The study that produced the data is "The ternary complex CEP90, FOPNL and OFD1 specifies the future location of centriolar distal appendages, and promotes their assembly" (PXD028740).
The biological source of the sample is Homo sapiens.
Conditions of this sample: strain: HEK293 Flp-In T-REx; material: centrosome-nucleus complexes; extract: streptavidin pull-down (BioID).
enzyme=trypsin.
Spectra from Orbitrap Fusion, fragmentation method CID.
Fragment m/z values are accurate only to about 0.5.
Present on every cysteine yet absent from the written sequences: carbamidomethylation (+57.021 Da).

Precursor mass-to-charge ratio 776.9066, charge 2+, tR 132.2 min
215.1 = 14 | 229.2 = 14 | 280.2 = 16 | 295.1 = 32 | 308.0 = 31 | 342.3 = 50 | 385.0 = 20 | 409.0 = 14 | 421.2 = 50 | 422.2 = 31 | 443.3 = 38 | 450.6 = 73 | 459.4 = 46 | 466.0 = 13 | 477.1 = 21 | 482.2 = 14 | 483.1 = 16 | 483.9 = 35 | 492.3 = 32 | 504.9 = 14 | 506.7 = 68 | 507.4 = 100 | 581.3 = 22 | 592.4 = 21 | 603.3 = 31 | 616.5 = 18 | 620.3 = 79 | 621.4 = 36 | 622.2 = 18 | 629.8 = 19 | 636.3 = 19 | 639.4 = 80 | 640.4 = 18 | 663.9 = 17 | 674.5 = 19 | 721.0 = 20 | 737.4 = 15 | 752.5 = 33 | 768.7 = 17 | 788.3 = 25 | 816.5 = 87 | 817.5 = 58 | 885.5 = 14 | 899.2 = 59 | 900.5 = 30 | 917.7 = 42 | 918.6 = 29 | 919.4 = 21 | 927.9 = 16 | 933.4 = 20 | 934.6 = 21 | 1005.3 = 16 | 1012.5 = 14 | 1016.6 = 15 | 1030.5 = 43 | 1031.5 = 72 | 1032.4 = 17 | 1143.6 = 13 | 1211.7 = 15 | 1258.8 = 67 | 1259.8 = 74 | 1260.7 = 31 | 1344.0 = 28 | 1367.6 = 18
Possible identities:
1. CFLAQPVTLLDIY: 99%
Mods: only the fixed ones
Molecular formula: C73H113N15O20S
Precursor mass error: -1.3 ppm
Intensity explained: 30%
Backbone bonds with an ion: 8 of 12
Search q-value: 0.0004
From protein: Treacle protein (TCOF1, Q13428)
Peptide ends: one end was not made by the enzyme
Identified fragments:
215.1 = 14 ? | 229.2 = 14 ? | 280.2 = 16 a2+ | 295.1 = 32 y2+ | 308.0 = 31 ? | 342.3 = 50 ? | 385.0 = 20 ? | 409.0 = 14 ? | 421.2 = 50 b3+ | 422.2 = 31 ? | 443.3 = 38 ? | 450.6 = 73 ? | 459.4 = 46 ? | 466.0 = 13 ? | 477.1 = 21 ? | 482.2 = 14 ? | 483.1 = 16 ? | 483.9 = 35 ? | 492.3 = 32 b4+ | 504.9 = 14 ? | 506.7 = 68 ? | 507.4 = 100 ? | 581.3 = 22 ? | 592.4 = 21 a5+ | 603.3 = 31 b5-NH3+ | 616.5 = 18 ? | 620.3 = 79 b5+ | 621.4 = 36 b5+ M+1 | 622.2 = 18 ? | 629.8 = 19 ? | 636.3 = 19 y5+ | 639.4 = 80 ? | 640.4 = 18 ? | 663.9 = 17 ? | 674.5 = 19 ? | 721.0 = 20 ? | 737.4 = 15 y6+ | 752.5 = 33 ? | 768.7 = 17 ? | 788.3 = 25 ? | 816.5 = 87 b7+ | 817.5 = 58 b7+ M+1 | 885.5 = 14 ? | 899.2 = 59 ? | 900.5 = 30 ? | 917.7 = 42 ? | 918.6 = 29 ? | 919.4 = 21 ? | 927.9 = 16 ? | 933.4 = 20 y8+ | 934.6 = 21 ? | 1005.3 = 16 ? | 1012.5 = 14 ? | 1016.6 = 15 ? | 1030.5 = 43 b9+ | 1031.5 = 72 ? | 1032.4 = 17 ? | 1143.6 = 13 b10+ | 1211.7 = 15 ? | 1258.8 = 67 b11+ | 1259.8 = 74 ? | 1260.7 = 31 ? | 1344.0 = 28 ? | 1367.6 = 18 ?